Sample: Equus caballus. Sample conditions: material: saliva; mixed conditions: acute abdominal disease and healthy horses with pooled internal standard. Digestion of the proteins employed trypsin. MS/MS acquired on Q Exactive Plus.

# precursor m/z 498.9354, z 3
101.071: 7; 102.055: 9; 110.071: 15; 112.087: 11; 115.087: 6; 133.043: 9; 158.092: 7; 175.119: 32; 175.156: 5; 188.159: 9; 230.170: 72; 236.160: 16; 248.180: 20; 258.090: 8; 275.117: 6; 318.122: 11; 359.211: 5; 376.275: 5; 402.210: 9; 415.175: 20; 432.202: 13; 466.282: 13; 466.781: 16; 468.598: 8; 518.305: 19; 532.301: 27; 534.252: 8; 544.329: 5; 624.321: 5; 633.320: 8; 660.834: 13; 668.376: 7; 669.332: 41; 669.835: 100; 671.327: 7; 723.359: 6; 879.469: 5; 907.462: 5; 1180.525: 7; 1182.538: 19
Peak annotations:
| m/z | ion |
|---|---|
| 175.119 | y1+ |
| 432.202 | y3+ |
| 534.252 | b3+ |
| 532.301 | b6++ |
| 158.092 | y1-NH3+ |
| 318.122 | y2-NH3+ |
| 415.175 | y3-NH3+ |
| 112.087 | immonium R-NH3 |
| 133.043 | immonium C(cam) |
| 230.170 | intact tag |
Proposed peptide: [TMT6plex]-GSC[Carbamidomethyl]ATK[TMT6plex]PC[Carbamidomethyl]R (toss-up, 55%)
Neutral mass: 1493.784 Da